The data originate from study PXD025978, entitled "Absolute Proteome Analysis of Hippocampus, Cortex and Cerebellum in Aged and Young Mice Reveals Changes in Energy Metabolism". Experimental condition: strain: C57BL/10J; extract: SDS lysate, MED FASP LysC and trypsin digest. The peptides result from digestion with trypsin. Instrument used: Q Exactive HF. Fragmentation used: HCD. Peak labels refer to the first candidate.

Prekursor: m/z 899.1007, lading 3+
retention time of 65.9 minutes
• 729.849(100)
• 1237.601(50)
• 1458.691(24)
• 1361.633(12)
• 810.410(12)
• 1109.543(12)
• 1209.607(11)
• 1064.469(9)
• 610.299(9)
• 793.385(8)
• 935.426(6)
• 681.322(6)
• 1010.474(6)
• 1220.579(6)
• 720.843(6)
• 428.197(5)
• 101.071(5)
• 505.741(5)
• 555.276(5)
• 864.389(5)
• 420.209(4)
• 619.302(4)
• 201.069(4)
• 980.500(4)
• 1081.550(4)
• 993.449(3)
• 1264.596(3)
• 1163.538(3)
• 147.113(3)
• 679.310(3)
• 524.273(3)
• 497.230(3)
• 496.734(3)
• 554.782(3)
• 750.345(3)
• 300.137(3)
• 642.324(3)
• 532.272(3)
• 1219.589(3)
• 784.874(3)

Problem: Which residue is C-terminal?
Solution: Lysine, symbol K.

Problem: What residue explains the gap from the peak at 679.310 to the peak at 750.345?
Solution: Between the peaks lies a gap of 71.035, matching alanine (A), for which the residue mass is 71.037.

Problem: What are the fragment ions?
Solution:
147.113: y1 +K
420.209: y4 +TGD
679.310: y6 +MQ
750.345: y7 +A
864.389: y8 +N
935.426: y9 +A
1064.469: y10 +E
1163.538: y11 +V
1264.596: y12 +T
1361.633: y13 +P
681.322: y13²⁺
1458.691: y14 +P
729.849: y14²⁺
1219.589: y23²⁺
642.324: b5
810.410: b7 +PA
1010.474: b9 +PC
505.741: b9²⁺
1109.543: b10 +V
555.276: b10²⁺
1237.601: b11 +Q
619.302: b11²⁺
720.843: y14-H2O²⁺
784.874: y15-H2O²⁺
793.385: b7-NH3
993.449: b9-NH3
496.734: b9-H2O²⁺
497.230: b9-NH3²⁺
1220.579: b11-NH3
610.299: b11-H2O²⁺
101.071: a1
1081.550: a10
1209.607: a11
201.069: int PC
300.137: int PCV
428.197: int PCVQ
524.273: int PPTVE

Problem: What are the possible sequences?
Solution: QEVREPAPCVQPPTVEANAMQTGDK
Reliability: secure, 99%

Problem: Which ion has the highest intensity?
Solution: m/z 729.849 is assigned as y14²⁺, that is, the last 14 residues (PPTVEANAMQTGDK), charge 2+.